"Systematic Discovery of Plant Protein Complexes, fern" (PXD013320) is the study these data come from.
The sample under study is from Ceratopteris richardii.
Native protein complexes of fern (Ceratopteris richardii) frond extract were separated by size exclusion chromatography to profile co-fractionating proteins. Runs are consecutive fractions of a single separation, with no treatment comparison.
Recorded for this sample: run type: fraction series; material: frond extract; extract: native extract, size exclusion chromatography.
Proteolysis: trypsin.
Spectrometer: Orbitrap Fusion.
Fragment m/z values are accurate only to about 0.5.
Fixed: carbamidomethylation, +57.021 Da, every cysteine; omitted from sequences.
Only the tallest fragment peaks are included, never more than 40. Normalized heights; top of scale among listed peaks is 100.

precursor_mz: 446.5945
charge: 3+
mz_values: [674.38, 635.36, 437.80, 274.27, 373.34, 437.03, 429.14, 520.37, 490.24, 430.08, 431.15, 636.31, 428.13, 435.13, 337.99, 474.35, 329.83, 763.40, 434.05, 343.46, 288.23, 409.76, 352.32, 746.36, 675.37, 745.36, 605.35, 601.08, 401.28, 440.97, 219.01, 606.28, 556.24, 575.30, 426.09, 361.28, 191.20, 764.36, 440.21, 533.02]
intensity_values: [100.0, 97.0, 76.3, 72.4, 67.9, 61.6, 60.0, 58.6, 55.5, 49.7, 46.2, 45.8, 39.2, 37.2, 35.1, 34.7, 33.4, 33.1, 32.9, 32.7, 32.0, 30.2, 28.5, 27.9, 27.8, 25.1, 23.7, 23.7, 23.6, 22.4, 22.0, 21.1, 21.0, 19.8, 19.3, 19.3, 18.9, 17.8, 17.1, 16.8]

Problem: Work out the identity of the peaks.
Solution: {"y(5)": 635.36, "y(2)": 274.27, "y(3)": 373.34, "y(4)": 520.37, "y(5)+i": 636.31, "y(6)": 763.40, "b(5)²⁺": 288.23, "b(7)²⁺": 409.76, "b(6)²⁺": 352.32, "y(10)²⁺": 601.08, "prec-H2O³⁺": 440.97, "b(5)": 575.30, "b(3)-H2O": 361.28, "y(6)+i": 764.36, "b(9)²⁺": 533.02}

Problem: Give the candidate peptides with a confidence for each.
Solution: HKLPVQDFVVR, 99%

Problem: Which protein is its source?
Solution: Aspartyl aminopeptidase (KP509_11G002600, A0A8T2TUZ0), residues 405 to 415.

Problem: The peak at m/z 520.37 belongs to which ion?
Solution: The ion y(4) accounts for m/z 520.37: the last 4 residues (FVVR), charge 1+.

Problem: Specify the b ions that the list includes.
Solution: b5, b6, b7 and b9.

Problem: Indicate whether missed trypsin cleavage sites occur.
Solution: Number missed: 1, directly after K2.